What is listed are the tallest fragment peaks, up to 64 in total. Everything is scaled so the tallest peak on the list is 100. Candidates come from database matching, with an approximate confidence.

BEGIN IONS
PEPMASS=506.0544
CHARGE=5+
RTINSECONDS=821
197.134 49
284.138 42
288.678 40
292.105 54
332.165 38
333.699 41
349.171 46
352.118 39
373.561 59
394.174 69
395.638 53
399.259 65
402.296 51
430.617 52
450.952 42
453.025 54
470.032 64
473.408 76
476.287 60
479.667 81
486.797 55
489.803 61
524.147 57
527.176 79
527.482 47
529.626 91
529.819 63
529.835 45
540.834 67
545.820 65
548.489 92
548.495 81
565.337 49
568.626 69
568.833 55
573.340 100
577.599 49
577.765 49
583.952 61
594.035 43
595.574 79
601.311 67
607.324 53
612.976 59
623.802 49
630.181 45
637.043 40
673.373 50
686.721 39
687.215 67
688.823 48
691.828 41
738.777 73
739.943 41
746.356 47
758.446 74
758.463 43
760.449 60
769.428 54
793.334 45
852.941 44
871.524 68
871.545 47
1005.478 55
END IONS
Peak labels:
- y(4), 476.287
- y(5) +P, 573.340
- y(7) +GK, 758.446
- y(8) +I, 871.545
- y(10)(2+) +QH, 568.833
Best match: M(+15.99)NPVEHPFGGGNHQHIGKPSTIR, 60%; else none of these, 40%
Neutral mass: 2525.236 Da

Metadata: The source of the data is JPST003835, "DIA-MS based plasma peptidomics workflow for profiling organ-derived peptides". In terms of species, the sample is from Mus musculus. The peptides went into the measurement without being digested by a protease. For these measurements the instrument was timsTOF HT.